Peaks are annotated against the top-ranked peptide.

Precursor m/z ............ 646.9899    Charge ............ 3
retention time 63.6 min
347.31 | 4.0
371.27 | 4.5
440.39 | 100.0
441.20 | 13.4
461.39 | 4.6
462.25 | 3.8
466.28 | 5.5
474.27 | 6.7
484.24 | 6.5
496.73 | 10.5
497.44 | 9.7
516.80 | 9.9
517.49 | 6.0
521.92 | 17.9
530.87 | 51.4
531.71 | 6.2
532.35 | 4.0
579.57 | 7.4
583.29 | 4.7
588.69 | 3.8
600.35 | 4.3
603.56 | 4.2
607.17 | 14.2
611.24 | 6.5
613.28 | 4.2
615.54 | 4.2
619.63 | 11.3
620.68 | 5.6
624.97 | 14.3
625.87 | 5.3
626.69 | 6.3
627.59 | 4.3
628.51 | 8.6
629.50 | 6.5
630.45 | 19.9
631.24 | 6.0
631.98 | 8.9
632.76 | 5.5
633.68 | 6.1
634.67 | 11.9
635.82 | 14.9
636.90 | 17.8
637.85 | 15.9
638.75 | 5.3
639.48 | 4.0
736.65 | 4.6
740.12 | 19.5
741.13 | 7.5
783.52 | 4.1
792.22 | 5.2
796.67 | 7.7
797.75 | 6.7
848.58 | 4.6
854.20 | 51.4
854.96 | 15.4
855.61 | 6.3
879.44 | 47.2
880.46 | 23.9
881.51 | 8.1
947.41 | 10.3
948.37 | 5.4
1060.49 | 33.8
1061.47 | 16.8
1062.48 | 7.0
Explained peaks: y7+ at 879.44, y7++ at 440.39, y8++ +L at 496.73, y13++ at 740.12, y15++ +DI at 854.20, b4+ at 461.39, b9+ at 947.41, b9++ at 474.27, b10+ +L at 1060.49, b10++ at 530.87, b15++ at 848.58, b10-H2O++ at 521.92, y7+ isotope at 880.46, b9+ isotope at 948.37, b10+ isotope at 1061.47
Matches:
1. TMDIGGDKELPYFDLPK (very high, 99%)
PTMs: none; Bond coverage: 5 of 16; Observed mass: 1937.948 Da

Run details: Species listed for the study: Streptococcus agalactiae FSL S3-026 and Streptococcus dysgalactiae subsp. equisimilis SK1249. Cleaved with trypsin. Expect fragment mass errors of up to 0.5 m/z.